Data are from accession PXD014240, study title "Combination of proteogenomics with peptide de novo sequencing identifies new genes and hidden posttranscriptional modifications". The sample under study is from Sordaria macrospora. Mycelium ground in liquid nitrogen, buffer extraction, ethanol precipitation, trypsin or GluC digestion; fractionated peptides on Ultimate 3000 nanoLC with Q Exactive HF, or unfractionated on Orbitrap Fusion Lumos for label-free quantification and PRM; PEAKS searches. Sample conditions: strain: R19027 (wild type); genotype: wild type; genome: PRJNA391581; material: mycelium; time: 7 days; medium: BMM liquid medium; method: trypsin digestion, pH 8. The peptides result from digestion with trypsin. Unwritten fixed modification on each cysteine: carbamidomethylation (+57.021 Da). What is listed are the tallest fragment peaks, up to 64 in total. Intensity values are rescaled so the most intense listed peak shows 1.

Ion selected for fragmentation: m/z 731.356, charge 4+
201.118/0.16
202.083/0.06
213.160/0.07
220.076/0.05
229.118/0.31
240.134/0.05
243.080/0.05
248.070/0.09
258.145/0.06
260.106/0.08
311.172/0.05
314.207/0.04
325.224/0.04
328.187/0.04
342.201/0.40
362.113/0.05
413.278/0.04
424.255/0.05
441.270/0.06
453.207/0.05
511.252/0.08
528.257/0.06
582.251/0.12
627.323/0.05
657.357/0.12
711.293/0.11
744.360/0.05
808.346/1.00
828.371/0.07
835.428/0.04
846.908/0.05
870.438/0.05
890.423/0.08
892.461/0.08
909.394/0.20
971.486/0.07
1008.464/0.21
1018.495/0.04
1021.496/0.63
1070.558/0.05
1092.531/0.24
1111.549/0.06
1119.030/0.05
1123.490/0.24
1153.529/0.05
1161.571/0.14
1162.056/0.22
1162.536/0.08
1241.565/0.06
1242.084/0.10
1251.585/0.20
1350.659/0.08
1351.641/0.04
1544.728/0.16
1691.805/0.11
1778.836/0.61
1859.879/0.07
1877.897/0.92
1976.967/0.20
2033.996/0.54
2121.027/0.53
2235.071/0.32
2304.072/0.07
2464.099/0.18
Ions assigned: 808.35: y(6) | 1877.90: y(16) | 1778.84: y(15) | 2034.00: y(18) | 2121.03: y(19) | 342.20: b(3) | 2235.07: y(20) | 229.12: b(2) | 1123.49: y(9) | 1008.46: y(8) | 909.39: y(7) | 1251.59: y(10) | 1976.97: y(17) | 2464.10: y(22)-H2O | 1544.73: y(13) | 582.25: y(4) | 1691.81: y(14) | 711.29: y(5) | 248.07: internal CS | 260.11: internal VC | 1350.66: y(11) | 1859.88: y(16)-H2O | 2304.07: y(21)-H2O | 213.16: internal IV | 202.08: internal SN | 441.27: b(4) | 1241.57: y(22)(2+) | 453.21: y(3) | 362.11: internal CSN | 744.36: y(12)(2+) | 220.08: internal CS-CO | 328.19: internal DIV | 413.28: a(4) | 314.21: a(3)
Assignment: LDIVCSNSGVVSFGHVKDVTPEEYDR
Certainty: 0.99
PTMs: only the fixed ones | Monoisotopic mass: 2921.3865 Da | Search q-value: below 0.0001